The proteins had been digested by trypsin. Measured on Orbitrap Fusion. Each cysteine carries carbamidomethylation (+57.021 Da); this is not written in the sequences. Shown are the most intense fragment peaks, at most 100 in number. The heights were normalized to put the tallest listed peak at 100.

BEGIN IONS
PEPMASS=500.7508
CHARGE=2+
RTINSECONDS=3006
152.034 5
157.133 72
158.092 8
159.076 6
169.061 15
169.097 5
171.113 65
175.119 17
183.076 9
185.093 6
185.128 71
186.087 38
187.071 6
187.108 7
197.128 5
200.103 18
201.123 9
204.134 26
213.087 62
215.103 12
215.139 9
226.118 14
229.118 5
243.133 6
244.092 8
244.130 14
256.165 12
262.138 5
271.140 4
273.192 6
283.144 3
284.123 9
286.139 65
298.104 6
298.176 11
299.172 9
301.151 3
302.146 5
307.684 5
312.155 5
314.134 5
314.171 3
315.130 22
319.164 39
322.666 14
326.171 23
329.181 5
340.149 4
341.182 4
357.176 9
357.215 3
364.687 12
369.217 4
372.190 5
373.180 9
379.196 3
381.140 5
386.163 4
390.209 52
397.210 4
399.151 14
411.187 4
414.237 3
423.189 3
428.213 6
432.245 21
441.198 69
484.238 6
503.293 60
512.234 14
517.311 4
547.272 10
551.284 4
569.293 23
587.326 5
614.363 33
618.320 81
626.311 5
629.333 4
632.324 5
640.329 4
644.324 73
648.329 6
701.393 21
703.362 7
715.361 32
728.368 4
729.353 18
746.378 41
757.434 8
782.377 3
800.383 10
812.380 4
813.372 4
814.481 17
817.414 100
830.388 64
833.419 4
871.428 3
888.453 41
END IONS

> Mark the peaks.
b2 171.11; y2-NH3 187.11; y2 204.13; int. DAP 284.12; b3 286.14; y3-H2O 301.15; y3 319.16; y6^2 322.67; int. PDI 326.17; a4 329.18; b4 357.18; int. IDK 357.22; int. APDI 397.21; int. DAPD 399.15; y4-H2O 414.24; y4 432.25; int. PDID 441.20; y5 547.27; int. PDIDK 569.29; y6-H2O 626.31; y6 644.32; y7 715.36; y8-H2O 812.38; y8 830.39

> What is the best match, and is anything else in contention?
AVDAPDIDKG 99%
Further peaks fit a co-eluting peptide: LAAQDIAGSR (2+, m/z 501.27): y1 175.12; b2 185.13; b3 256.17; y4 390.21; y5 503.29; y6 618.32; y7 746.38; y8 817.41; y9 888.45